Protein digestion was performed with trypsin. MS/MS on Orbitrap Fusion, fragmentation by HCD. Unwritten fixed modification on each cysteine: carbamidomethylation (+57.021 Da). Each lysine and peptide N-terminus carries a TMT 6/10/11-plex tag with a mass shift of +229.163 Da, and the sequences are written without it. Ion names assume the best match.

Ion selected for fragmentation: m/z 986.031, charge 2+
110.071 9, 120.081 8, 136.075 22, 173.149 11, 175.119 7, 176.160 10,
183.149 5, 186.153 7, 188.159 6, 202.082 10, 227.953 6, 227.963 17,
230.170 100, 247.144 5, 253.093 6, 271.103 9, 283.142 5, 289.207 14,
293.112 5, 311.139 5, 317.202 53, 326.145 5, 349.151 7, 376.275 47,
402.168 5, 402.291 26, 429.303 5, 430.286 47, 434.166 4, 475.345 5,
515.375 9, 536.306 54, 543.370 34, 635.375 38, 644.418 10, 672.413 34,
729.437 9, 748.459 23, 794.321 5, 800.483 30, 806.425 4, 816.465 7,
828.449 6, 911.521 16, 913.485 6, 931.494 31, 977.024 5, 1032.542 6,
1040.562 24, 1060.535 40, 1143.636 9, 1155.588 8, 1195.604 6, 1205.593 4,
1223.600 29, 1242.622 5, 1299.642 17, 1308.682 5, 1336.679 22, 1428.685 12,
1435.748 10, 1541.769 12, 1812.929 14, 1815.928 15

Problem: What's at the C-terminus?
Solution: Residue: lysine (K).

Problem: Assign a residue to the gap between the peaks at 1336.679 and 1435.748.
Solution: A residue mass of 99.068, that of valine (V), matches the observed gap of 99.069.

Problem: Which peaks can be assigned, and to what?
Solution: 376.275 [y(1) +K], 536.306 [y(2) +C], 635.375 [y(3) +V], 748.459 [y(4) +L], 911.521 [y(5) +Y], 1040.562 [y(6) +E], 1155.588 [y(7) +D], 1242.622 [y(8) +S], 1299.642 [y(9) +G], 1428.685 [y(10) +E], 1541.769 [y(11) +L], 317.202 [b(1) +S], 430.286 [b(2) +I], 543.370 [b(3) +L], 672.413 [b(4) +E], 729.437 [b(5) +G], 816.465 [b(6) +S], 931.494 [b(7) +D], 1060.535 [b(8) +E], 1223.600 [b(9) +Y], 1336.679 [b(10) +L], 1435.748 [b(11) +V], 913.485 [b(7)-H2O], 1205.593 [b(9)-H2O], 289.207 [a(1)], 402.291 [a(2)], 515.375 [a(3)], 644.418 [a(4)], 1032.542 [a(8)], 1195.604 [a(9)], 1308.682 [a(10)], 977.024 [precursor-H2O 2+], 293.112 [int EY], 136.075 [immonium Y], 230.170 [cleaved tag]

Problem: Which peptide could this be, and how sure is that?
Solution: SILEGSDEYLVCK [0.99]

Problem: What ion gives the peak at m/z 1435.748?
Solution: The peak at m/z 1435.748 is b(11): the first 11 residues (SILEGSDEYLV), charge 1+.

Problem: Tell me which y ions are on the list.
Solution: y1, y2, y3, y4, y5, y6, y7, y8, y9, y10 and y11.